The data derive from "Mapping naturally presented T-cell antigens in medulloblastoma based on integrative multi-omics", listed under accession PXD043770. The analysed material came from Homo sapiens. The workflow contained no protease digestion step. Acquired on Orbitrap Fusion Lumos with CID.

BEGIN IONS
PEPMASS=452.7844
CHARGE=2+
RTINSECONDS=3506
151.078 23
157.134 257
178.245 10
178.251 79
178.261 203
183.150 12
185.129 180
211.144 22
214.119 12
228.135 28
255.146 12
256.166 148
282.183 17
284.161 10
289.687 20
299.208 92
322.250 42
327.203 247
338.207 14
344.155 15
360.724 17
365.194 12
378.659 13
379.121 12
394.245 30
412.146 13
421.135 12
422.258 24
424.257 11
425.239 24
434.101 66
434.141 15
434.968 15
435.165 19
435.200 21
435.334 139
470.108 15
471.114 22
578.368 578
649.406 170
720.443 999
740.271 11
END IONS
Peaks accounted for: 157.134 is a2 | 183.150 is int(PI-CO) | 185.129 is b2 | 211.144 is int(PI) | 255.146 is y2 | 256.166 is b3 | 282.183 is int(API) | 289.687 is y5^2 | 299.208 is a4 | 327.203 is b4 | 360.724 is y7^2 | 394.245 is b8^2 | 424.257 is b5 | 578.368 is y5 | 649.406 is y6 | 720.443 is y7
Top candidate: AIAAPILHV
Posterior probability: 99%
Modified residues: none | Formula: C43H73N11O10 | Monoisotopic mass: 903.5542 Da | Error: +0.1 ppm | Share of listed intensity explained: 76% | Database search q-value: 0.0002 | From protein: Glutathione hydrolase 5 proenzyme (GGT5, P36269) | Residues: 516-524 | Organism: Homo sapiens | Residues whose order the peaks leave open: A1-I2